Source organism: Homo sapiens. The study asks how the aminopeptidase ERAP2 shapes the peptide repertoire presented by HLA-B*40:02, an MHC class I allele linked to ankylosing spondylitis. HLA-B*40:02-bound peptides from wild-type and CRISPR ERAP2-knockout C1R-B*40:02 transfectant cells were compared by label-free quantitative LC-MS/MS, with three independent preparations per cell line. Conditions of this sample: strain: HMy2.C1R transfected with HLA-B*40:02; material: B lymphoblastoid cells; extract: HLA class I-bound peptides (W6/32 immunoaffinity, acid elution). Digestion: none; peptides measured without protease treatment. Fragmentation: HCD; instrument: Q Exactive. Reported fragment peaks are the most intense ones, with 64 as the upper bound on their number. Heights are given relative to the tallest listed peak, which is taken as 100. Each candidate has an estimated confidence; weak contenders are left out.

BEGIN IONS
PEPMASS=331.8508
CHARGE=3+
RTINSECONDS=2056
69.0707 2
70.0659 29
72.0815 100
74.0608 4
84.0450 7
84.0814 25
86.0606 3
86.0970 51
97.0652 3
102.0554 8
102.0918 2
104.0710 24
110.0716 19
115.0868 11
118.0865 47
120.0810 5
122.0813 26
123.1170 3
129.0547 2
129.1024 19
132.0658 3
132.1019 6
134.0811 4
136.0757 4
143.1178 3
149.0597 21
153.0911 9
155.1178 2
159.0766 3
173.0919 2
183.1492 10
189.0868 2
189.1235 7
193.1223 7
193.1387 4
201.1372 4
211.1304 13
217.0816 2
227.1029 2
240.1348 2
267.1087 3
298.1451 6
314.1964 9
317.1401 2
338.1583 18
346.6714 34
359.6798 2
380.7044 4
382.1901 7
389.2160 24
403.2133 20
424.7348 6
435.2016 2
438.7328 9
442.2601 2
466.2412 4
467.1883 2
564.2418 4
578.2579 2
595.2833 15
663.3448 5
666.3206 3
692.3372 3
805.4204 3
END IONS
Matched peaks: 118.0865 [y1 +V]; 189.1235 [y2 +A]; 466.2412 [b4]; 595.2833 [b5 +E]; 298.1451 [b5 2+]; 692.3372 [b6 +P]; 346.6714 [b6 2+]; 805.4204 [b7 +L]; 403.2133 [b7 2+]; 438.7328 [b8 2+ +A]; 240.1348 [b2-H2O]; 578.2579 [b5-NH3]; 338.1583 [b6-NH3 2+]; 227.1029 [internal EP]; 267.1087 [internal HE]; 435.2016 [internal AHEP]; 467.1883 [internal EAHE]; 70.0659 [imm. P]; 72.0815 [imm. V]; 84.0450 [imm. E-H2O]; 84.0814 [imm. K-NH3]; 86.0970 [imm. L/I]; 102.0554 [imm. E]; 110.0716 [imm. H]
Call: KEAHEPLAV
Estimated confidence: confident, 99%
Runners-up: none
Modified residues: none
Theoretical neutral mass: 992.5291 Da
Mass error: +1.5 ppm
Matched intensity: 60%
Backbone bonds with an ion: 5 of 8
Taxon: Homo sapiens
Precursor neutral mass: 992.531 Da
Stretches of unproven order: K1-H4